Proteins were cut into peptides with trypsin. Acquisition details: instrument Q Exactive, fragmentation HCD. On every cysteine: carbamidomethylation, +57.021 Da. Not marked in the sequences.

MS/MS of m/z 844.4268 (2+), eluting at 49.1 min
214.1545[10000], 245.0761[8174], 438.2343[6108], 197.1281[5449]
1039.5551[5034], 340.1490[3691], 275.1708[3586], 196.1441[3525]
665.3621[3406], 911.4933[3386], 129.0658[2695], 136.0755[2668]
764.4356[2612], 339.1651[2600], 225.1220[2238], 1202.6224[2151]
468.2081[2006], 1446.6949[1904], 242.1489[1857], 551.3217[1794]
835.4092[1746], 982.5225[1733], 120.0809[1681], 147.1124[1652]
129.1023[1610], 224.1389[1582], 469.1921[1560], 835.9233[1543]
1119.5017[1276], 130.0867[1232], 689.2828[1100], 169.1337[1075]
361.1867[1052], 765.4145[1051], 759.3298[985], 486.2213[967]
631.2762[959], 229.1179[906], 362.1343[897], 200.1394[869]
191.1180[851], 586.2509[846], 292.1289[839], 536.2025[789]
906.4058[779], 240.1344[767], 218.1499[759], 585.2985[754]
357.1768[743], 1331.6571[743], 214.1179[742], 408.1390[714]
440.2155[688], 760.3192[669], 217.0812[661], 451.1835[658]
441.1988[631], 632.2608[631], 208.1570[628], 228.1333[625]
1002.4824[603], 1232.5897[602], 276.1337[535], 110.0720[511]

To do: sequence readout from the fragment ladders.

With a charge of 2+, the precursor at m/z 844.4268 amounts to 1686.839 Da as a neutral molecule.

The y series is read from the C-terminus and starts from water plus a proton (19.018):
y1 147.1124: +128.0946 = K
y2 218.1499: +71.0375 = A
y3 275.1708: +57.0209 = G
y4 438.2343: +163.0635 = Y
y5 551.3217: +113.0874 = L/I
y6 665.3621: +114.0404 = N
y7 764.4356: +99.0735 = V
y8 911.4933: +147.0577 = F
y9 982.5225: +71.0292 = A
y10 1039.5551: +57.0326 = G
y11 1202.6224: +163.0673 = Y
y12 1331.6571: +129.0347 = E
y13 1446.6949: +115.0378 = D
Between the last y ion and the whole peptide (MH+): 241.15 = tentatively L/I + Q, order unknown

The b ions, taken from the N-terminus, build up from a proton (1.007):
b2 242.1489: +241.1416 = tentatively L/I + Q, order unknown
b3 357.1768: +115.0279 = D
b4 486.2213: +129.0445 = E

These singly charged ions give only part of the sequence: <gap 241.1416>DEYGAFVNLYGAK. L stands for leucine or isoleucine, which have the same mass.

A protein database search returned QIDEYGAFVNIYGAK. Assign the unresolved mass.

241.1416: QI, 241.143 by calculation
Whole peptide: calculated 1686.825 Da, measured 1686.839.

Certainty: 0.90
Annotated peaks: 120.0809 imm(F) | 129.0658 int GA | 129.1023 y1-H2O | 130.0867 y1-NH3 | 136.0755 imm(Y) | 147.1124 y1 | 200.1394 y2-H2O | 214.1179 int VN | 214.1545 a2 | 217.0812 int DE-CO | 218.1499 y2 | 224.1389 b2-H2O | 225.1220 b2-NH3 | 228.1333 int NI | 229.1179 int ID | 242.1489 b2 | 245.0761 int DE | 275.1708 y3 | 276.1337 int GAF | 292.1289 int YGA | 339.1651 b3-H2O | 340.1490 b3-NH3 | 357.1768 b3 | 361.1867 int FVN | 408.1390 int DEY | 438.2343 y4 | 468.2081 b4-H2O | 469.1921 b4-NH3 | 486.2213 b4 | 551.3217 y5 | 631.2762 b5-H2O | 632.2608 b5-NH3 | 665.3621 y6 | 689.2828 b6-NH3 | 759.3298 b7-H2O | 760.3192 b7-NH3 | 764.4356 y7 | 835.4092 p-H2O^2 | 906.4058 b8-H2O | 911.4933 y8 | 982.5225 y9 | 1039.5551 y10 | 1119.5017 b10-H2O | 1202.6224 y11 | 1232.5897 b11-H2O | 1331.6571 y12 | 1446.6949 y13